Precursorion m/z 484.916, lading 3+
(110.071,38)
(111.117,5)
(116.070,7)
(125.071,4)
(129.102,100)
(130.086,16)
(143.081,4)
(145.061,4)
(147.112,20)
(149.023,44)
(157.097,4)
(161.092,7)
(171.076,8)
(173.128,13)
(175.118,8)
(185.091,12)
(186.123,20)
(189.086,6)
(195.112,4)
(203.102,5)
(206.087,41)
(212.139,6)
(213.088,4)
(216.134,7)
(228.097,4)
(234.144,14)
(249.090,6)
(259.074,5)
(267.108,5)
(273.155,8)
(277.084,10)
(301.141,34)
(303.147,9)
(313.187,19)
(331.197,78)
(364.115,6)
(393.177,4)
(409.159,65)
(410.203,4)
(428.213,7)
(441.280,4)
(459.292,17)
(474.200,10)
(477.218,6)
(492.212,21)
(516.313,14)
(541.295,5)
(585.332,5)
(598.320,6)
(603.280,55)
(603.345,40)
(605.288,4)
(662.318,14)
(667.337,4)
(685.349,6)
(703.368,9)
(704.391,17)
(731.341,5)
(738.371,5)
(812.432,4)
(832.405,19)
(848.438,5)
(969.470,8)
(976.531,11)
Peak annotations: 147.112 y1 +K; 234.144 y2 +S; 331.197 y3 +P; 459.292 y4 +K; 516.313 y5 +G; 603.345 y6 +S; 704.391 y7 +T; 848.438 y9 +GS; 492.212 b4; 303.147 b5²⁺ +L; 662.318 b6 +G; 129.102 y1-H2O; 130.086 y1-NH3; 216.134 y2-H2O; 313.187 y3-H2O; 157.097 y3-H2O²⁺; 441.280 y4-H2O; 585.332 y6-H2O; 212.139 b2-CH4SO; 428.213 b4-CH4SO; 474.200 b4-H2O; 541.295 b5-CH4SO; 598.320 b6-CH4SO; 685.349 b7-CH4SO; 731.341 b7-H2O; 273.155 SGK internal; 364.115 M(+15.99)ES internal
Best hit: KM(+15.99)ESLGSTSGKPSK, 99%
PTMs: oxidation on M2
Formula: C59H105N17O23S
Theoretical neutral mass: 1451.7290 Da
Intensity explained: 48%
Cleavages seen: 10 of 13
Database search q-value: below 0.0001
Source protein: Peptidyl-prolyl cis-trans isomerase (Q26565)
Species: Schistosoma mansoni
Stretches of unproven order: K1-S4

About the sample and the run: The sample comes from Schistosoma mansoni. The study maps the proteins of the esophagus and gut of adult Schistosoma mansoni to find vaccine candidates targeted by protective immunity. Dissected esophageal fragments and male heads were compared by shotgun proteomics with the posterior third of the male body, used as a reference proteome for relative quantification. Sample conditions: material: male posterior third (back end); time: adult, 45 days after mouse infection; sex: male. The protein sample was treated with trypsin for digestion.